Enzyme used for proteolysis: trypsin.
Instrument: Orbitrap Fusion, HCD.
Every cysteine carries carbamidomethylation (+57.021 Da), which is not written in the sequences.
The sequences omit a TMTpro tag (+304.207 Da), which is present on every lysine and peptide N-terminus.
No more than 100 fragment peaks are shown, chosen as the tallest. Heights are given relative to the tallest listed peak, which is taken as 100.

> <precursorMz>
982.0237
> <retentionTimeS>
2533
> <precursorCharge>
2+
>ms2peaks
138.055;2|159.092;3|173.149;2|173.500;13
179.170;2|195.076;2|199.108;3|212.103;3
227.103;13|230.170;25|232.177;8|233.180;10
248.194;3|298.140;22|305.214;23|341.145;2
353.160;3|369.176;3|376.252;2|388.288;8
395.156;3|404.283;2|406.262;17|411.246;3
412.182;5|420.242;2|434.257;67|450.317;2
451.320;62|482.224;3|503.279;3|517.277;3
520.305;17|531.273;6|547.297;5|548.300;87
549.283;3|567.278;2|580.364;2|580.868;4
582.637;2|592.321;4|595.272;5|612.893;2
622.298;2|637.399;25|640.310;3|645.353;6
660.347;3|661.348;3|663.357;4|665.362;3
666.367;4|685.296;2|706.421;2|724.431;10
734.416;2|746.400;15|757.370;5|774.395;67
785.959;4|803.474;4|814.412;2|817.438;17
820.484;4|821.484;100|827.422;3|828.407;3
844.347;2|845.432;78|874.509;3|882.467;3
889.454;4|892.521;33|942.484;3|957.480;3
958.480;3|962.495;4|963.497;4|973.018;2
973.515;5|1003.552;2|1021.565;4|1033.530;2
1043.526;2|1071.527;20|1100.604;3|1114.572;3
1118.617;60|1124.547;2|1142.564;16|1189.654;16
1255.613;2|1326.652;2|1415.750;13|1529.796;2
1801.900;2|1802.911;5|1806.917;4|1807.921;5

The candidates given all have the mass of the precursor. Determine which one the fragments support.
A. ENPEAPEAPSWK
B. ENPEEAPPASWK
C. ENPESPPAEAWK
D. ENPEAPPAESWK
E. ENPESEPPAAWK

A, that is, ENPEAPEAPSWK. Matched b and y fragment ions: 19 for A, 13 for B, 13 for C, 15 for D and 11 for E.

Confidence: near certain
Fragment annotation: immonium W (159.09), internal PE-CO (199.11), internal NP (212.10), internal PE (227.10), internal PEA (298.14), cleaved tag (305.21), internal NPE (341.15), internal APEA (369.18), a(1)+ (406.26), internal NPEA (412.18), b(1)+ (434.26), y(1)+ (451.32), internal PEAPS (482.22), a(2)+ (520.31), b(2)-NH3+ (531.27), b(2)+ (548.30), internal PEAPEA (595.27), y(2)+ (637.40), b(3)+ (645.35), y(3)-H2O+ (706.42), y(3)+ (724.43), a(4)+ (746.40), b(4)-NH3+ (757.37), b(4)+ (774.40), y(4)-H2O+ (803.47), a(5)+ (817.44), y(4)+ (821.48), b(5)-H2O+ (827.42), b(5)-NH3+ (828.41), b(5)+ (845.43), y(5)-H2O+ (874.51), y(5)+ (892.52), b(6)+ (942.48), parent-H2O++ (973.02), parent-NH3++ (973.52), y(6)-H2O+ (1003.55), y(6)+ (1021.57), a(7)+ (1043.53), b(7)+ (1071.53), y(7)-H2O+ (1100.60), a(8)+ (1114.57), y(7)+ (1118.62), b(8)-H2O+ (1124.55), b(8)+ (1142.56), y(8)+ (1189.65), b(10)+ (1326.65), y(10)+ (1415.75), y(11)+ (1529.80)